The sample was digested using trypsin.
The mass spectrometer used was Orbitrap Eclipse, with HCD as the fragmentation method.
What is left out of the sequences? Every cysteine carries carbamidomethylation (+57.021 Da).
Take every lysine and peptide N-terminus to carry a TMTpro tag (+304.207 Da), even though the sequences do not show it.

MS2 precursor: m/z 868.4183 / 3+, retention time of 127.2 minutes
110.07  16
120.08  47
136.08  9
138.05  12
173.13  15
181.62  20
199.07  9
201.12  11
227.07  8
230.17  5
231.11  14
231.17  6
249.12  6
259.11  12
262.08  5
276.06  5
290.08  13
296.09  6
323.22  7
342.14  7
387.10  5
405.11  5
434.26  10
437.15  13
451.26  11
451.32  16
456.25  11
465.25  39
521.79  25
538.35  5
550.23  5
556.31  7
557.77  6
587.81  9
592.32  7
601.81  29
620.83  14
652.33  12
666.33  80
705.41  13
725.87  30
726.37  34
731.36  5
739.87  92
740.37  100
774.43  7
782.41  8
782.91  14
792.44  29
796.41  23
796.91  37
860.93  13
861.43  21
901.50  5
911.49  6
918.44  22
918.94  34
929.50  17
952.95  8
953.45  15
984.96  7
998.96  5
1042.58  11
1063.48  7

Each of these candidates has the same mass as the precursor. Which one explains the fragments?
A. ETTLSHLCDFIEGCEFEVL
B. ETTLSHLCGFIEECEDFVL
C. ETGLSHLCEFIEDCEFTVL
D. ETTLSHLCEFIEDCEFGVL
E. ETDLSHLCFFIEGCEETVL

C, peptide ETGLSHLCEFIEDCEFTVL.

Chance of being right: 99%
Assigned peaks:
- y(2), 231.17
- b(1), 434.26
- b(3), 592.32
- b(4), 705.41
- b(5), 792.44
- b(6), 929.50
- b(6)(2+), 465.25
- b(7), 1042.58
- b(7)(2+), 521.79
- b(8)(2+), 601.81
- b(9)(2+), 666.33
- b(10)(2+), 739.87
- b(11)(2+), 796.41
- b(12)(2+), 860.93
- b(13)(2+), 918.44
- b(5)-H2O, 774.43
- b(6)-H2O, 911.49
- b(6)-H2O(2+), 456.25
- a(6), 901.50
- internal LS-CO, 173.13
- internal LS, 201.12
- internal FT-H2O, 231.11
- internal FT, 249.12
- internal CE-CO, 262.08
- internal DC, 276.06
- internal CE, 290.08
- internal EDC-H2O, 387.10
- internal EDC, 405.11
- internal CEF, 437.15
- internal LCEF, 550.23
- H immonium, 110.07
- F immonium, 120.08
- b(10)(2+) 13C, 740.37
- b(11)(2+) 13C, 796.91
- b(12)(2+) 13C, 861.43
- b(13)(2+) 13C, 918.94